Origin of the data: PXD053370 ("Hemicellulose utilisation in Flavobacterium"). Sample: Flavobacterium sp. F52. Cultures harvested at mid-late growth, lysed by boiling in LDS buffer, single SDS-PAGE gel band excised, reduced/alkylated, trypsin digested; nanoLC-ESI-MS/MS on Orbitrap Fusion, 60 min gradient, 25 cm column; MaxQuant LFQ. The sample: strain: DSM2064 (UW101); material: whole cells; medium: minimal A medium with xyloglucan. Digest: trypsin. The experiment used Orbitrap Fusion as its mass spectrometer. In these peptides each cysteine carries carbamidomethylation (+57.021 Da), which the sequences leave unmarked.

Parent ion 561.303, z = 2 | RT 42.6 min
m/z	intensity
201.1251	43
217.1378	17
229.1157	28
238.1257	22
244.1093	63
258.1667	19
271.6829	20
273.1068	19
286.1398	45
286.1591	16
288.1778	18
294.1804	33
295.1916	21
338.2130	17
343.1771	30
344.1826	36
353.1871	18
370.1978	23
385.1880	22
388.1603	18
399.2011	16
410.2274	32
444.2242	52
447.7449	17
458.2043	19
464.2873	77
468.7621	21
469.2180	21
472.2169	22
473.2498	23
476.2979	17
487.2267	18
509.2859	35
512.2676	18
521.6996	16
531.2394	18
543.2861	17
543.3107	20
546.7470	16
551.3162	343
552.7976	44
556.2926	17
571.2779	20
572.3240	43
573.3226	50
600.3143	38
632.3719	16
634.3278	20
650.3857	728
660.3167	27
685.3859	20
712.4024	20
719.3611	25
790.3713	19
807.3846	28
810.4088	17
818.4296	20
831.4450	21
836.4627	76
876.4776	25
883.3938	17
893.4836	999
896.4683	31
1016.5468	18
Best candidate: DIGWVSGIFK - near certain, 99%
PTMs: none; Elemental formula: C54H80N12O14; Monoisotopic mass: 1120.5917 Da; Explained intensity: 72%; Bonds covered: 6 of 9; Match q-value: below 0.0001; Order not fixed by the main ion series: D1-I2, G7-I8, F9-K10
Identified fragments: 201.1251: a2, 229.1157: b2, 244.1093: int. GW, 286.1398: b3, 294.1804: y2, 343.1771: int. GWV, 410.2274: y7-NH3²⁺, 444.2242: a4, 464.2873: y4, 472.2169: b4, 543.2861: a5, 551.3162: y5, 571.2779: b5, 632.3719: y6-H2O, 650.3857: y6, 810.4088: b8-H2O, 836.4627: y7, 893.4836: y8